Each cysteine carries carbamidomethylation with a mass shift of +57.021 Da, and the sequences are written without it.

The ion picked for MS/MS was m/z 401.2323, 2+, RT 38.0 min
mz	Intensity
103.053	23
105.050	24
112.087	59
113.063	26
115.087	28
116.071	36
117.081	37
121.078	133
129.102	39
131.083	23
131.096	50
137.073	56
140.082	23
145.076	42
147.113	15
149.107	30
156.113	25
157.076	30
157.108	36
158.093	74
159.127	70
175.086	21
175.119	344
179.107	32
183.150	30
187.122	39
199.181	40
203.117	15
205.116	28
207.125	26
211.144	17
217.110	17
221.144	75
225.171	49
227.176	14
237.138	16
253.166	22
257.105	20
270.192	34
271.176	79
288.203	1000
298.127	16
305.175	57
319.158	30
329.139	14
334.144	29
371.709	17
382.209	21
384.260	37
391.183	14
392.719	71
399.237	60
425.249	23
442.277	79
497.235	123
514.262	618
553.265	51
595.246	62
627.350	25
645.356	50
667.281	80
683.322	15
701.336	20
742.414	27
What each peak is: 175.119 -> y1, 288.203 -> y2, 399.237 -> b4, 514.262 -> b5, 627.350 -> b6, 157.108 -> y1-H2O, 158.093 -> y1-NH3, 270.192 -> y2-H2O, 271.176 -> y2-NH3, 382.209 -> b4-NH3, 497.235 -> b5-NH3, 305.175 -> b6-H2O^2, 392.719 -> p-NH3^2, 112.087 -> immonium R-NH3
ID: KQAADLR, 0.65
Measured neutral mass: 800.450 Da

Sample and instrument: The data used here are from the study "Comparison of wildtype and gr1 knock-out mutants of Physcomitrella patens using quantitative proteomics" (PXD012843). The sample was taken from Physcomitrium patens. 15N metabolic labelling of protonema, mill homogenisation, SDS extraction, FASP tryptic digestion; nanoLC C18 50 cm gradient on Q Exactive Plus, positive mode, top-12 HCD data-dependent acquisition. Experimental condition: material: protonema; treatment: low light; mixed genotypes: wild type background (plastid roGFP2 sensor line) and gr1 knockout. For digestion, trypsin was used. The peptide ions were fragmented by HCD.